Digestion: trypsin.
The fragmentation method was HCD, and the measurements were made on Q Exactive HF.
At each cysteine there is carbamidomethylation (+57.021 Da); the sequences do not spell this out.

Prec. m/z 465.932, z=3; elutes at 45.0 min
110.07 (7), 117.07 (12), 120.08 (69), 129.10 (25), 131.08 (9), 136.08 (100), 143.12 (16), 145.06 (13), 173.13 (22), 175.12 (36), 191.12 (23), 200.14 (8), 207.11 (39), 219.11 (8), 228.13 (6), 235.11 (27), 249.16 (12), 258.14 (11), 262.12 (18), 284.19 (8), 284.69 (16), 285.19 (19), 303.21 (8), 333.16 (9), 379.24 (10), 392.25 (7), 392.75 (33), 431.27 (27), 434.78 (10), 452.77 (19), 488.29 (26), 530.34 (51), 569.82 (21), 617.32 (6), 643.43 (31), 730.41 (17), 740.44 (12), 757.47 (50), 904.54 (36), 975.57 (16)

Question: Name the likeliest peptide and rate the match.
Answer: SGIYAFNLVQKR
Probability: 99%

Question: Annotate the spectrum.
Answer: 117.07 a(2), 120.08 immonium F, 136.08 immonium Y, 145.06 b(2), 175.12 y(1), 191.12 internal-AF-CO, 200.14 internal-NL-CO, 207.11 internal-YA-CO, 219.11 internal-AF, 228.13 internal-NL, 235.11 internal-YA, 258.14 b(3), 262.12 internal-FN, 303.21 y(2), 333.16 internal-AFN, 379.24 y(6)++, 431.27 y(3), 452.77 y(7)++, 488.29 y(8)++, 530.34 y(4), 569.82 y(9)++, 643.43 y(5), 740.44 y(6)-NH3, 757.47 y(6), 904.54 y(7), 975.57 y(8)